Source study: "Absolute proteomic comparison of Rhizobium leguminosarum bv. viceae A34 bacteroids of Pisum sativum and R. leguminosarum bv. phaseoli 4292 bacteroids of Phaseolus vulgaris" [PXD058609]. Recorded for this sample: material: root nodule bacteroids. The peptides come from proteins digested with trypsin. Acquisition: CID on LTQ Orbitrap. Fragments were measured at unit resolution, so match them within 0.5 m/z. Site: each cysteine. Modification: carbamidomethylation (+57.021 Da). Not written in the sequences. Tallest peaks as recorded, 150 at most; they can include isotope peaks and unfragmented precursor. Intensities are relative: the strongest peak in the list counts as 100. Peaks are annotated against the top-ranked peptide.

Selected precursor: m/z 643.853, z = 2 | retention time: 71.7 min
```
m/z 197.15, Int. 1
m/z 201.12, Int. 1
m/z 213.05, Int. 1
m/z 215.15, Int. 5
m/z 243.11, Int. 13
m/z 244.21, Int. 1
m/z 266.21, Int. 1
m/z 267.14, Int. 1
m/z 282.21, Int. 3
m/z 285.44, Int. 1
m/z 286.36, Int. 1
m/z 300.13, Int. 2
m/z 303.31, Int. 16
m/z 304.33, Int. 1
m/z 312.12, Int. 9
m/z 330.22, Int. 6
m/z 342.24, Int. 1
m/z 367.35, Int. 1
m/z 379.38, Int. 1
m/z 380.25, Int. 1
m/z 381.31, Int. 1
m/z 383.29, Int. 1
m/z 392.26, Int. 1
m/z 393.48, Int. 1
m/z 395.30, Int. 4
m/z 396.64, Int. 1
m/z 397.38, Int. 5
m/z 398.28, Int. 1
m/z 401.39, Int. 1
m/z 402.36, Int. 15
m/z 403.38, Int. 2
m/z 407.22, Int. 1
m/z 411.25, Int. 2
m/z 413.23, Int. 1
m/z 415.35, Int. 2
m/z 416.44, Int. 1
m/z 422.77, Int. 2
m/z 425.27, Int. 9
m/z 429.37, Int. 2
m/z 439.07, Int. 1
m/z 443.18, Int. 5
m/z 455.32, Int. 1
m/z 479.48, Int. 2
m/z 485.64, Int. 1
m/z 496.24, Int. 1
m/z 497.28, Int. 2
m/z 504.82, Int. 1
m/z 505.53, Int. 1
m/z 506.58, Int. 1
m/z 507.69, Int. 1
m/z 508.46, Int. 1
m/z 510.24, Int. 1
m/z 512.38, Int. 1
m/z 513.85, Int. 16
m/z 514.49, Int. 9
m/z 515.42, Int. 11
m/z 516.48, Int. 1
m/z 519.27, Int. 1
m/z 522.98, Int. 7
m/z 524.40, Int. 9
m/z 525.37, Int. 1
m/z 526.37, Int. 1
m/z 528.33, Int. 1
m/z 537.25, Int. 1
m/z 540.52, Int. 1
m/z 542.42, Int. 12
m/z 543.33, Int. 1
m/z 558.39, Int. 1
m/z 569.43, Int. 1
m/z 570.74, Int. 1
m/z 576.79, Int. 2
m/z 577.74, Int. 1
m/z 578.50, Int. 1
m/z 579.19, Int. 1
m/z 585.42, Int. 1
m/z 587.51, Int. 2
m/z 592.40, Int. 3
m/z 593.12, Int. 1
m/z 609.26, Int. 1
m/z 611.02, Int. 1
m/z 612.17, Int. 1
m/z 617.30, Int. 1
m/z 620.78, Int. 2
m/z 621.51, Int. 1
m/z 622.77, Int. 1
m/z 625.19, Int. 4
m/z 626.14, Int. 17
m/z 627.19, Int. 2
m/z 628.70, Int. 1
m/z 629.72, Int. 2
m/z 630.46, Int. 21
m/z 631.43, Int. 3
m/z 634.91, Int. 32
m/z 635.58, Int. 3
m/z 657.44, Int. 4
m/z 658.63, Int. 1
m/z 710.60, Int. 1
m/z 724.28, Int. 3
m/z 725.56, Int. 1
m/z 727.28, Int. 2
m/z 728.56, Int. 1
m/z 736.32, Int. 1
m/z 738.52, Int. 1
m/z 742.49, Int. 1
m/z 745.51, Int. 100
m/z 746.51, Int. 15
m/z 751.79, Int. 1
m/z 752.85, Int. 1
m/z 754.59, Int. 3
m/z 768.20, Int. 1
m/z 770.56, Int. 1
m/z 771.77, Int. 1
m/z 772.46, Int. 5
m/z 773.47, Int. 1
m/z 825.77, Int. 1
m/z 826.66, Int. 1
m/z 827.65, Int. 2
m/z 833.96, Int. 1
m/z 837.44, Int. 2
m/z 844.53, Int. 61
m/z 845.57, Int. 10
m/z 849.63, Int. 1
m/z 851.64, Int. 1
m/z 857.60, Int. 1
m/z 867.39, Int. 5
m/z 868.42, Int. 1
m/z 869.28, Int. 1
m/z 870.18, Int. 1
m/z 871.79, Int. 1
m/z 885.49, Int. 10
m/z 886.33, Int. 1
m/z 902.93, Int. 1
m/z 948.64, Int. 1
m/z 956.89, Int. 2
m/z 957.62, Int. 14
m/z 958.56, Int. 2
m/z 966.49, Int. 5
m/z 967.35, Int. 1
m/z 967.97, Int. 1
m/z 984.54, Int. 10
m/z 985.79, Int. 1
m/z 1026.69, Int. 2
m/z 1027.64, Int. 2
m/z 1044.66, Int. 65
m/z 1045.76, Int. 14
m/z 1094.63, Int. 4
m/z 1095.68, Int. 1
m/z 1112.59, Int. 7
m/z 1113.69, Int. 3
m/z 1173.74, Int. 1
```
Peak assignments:
- 215.15: a2
- 243.11: b2
- 303.31: y2
- 312.12: b3-H2O
- 330.22: b3
- 402.36: y3
- 403.38: y3 isotope
- 415.35: a4
- 425.27: b4-H2O
- 443.18: b4
- 513.85: y9-H2O 2+
- 515.42: y4
- 516.48: y4 isotope
- 522.98: y9 2+
- 524.40: b5-H2O
- 525.37: b5-H2O isotope
- 542.42: b5
- 543.33: b5 isotope
- 630.46: y5
- 631.43: y5 isotope
- 634.91: parent-H2O 2+
- 657.44: b6
- 658.63: b6 isotope
- 745.51: y6
- 746.51: y6 isotope
- 754.59: b7-H2O
- 772.46: b7
- 773.47: b7 isotope
- 844.53: y7
- 845.57: y7 isotope
- 885.49: b8
- 886.33: b8 isotope
- 957.62: y8
- 958.56: y8 isotope
- 984.54: b9
- 1026.69: y9-H2O
- 1027.64: y9-NH3
- 1044.66: y9
- 1045.76: y9 isotope
- 1094.63: b10-H2O
- 1112.59: b10
- 1113.69: b10 isotope
First choice: LESLVDDLVQR
Chance of being right: 99%
Modified residues: none
Calculated monoisotopic mass: 1285.6878 Da
Share of listed intensity explained: 77%
Cleavages seen: 9 of 10
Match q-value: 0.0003
From protein: Chaperone protein DnaK (dnaK, O33528)
Location: 300-310
Neutral mass: 1285.691 Da
Order not fixed by the main ion series: L1-E2